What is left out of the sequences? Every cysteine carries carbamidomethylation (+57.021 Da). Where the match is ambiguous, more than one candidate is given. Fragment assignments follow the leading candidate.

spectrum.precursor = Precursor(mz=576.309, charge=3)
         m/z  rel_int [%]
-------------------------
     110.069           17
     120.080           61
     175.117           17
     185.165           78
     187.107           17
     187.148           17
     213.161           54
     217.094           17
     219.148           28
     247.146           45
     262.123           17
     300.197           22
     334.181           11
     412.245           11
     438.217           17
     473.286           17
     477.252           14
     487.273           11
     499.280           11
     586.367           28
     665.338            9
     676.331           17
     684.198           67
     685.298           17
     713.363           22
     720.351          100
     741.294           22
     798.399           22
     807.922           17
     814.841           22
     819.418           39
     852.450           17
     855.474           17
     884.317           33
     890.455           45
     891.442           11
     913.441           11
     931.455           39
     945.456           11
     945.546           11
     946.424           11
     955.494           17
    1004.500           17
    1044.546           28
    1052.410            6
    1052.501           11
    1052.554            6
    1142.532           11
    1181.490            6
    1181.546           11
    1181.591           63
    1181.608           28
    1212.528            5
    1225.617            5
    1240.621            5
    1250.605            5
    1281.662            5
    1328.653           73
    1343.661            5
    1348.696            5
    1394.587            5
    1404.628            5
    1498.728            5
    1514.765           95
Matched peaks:
y1 +R: 175.117
y6: 713.363
y8 +LE: 955.494
y10 +PE: 1181.591
y11 +F: 1328.653
y13 +SV: 1514.765
b2 +LV: 213.161
b3 +S: 300.197
y14-18^2: 798.399
a2: 185.165
H immonium: 110.069
F immonium: 120.080
Best candidate: LVSVFPELEHSSQVR (99%)
Modified residues: none
Monoisotopic mass: 1725.9050 Da
Measured neutral mass: 1725.905 Da

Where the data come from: Sample conditions: organism: Schwanniomyces etchellsii; strain: CECT 11406; material: yeast cells. The proteins had been digested by trypsin. MS/MS acquired on TripleTOF 6600+.